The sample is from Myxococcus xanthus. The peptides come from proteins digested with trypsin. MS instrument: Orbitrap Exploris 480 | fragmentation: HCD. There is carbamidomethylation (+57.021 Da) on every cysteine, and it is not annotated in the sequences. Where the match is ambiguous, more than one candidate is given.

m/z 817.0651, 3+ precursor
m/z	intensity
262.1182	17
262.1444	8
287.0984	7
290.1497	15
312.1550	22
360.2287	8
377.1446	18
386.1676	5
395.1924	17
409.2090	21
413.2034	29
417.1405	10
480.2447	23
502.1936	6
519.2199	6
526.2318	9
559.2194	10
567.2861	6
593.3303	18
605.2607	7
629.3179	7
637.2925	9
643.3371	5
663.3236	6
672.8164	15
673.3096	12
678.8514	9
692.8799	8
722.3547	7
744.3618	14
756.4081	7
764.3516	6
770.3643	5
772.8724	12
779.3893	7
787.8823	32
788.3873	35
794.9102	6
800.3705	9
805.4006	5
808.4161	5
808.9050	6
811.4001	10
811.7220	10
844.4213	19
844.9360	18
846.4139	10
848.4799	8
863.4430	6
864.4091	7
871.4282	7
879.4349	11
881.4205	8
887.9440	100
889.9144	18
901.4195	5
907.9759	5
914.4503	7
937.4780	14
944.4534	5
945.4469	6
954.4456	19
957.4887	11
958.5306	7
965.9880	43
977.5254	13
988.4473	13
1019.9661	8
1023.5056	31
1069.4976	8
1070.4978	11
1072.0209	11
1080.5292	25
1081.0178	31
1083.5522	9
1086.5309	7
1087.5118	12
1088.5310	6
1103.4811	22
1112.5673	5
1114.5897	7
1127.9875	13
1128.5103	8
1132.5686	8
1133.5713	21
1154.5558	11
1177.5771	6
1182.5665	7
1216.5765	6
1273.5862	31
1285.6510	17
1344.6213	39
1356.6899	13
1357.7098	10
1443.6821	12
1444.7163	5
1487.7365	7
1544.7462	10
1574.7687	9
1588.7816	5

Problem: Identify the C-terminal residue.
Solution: The residue is lysine (K).

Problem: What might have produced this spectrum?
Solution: AAFNDGVSLSMAGNHEAAILAFDK
Estimated confidence: very high
Other candidates: none found

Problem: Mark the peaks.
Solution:
* 262.1182 = int(FN)
* 262.1444 = y2
* 287.0984 = int(NDG)
* 290.1497 = b3
* 377.1446 = int(FND)
* 386.1676 = int(NDGV)
* 409.2090 = y3
* 480.2447 = y4
* 502.1936 = b5-NH3
* 519.2199 = b5
* 559.2194 = b6-NH3
* 593.3303 = y5
* 643.3371 = y12^2+
* 678.8514 = y13^2+
* 744.3618 = y14^2+
* 787.8823 = y15^2+
* 788.3873 = y15^2+ isotope
* 811.4001 = precursor-NH3^3+
* 844.4213 = y16^2+
* 848.4799 = y8
* 879.4349 = y17-NH3^2+
* 887.9440 = y17^2+
* 937.4780 = y18^2+
* 944.4534 = b10-H2O
* 945.4469 = b10-NH3
* 957.4887 = y19-NH3^2+
* 965.9880 = y19^2+
* 977.5254 = y9
* 1023.5056 = y20^2+
* 1072.0209 = y21-NH3^2+
* 1080.5292 = y21^2+
* 1114.5897 = y10
* 1285.6510 = y12
* 1356.6899 = y13
* 1487.7365 = y14
* 1574.7687 = y15

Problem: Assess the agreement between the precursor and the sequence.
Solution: Theory gives m/z 817.0654; the error is then -0.4 ppm.

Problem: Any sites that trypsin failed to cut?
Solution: No site was missed.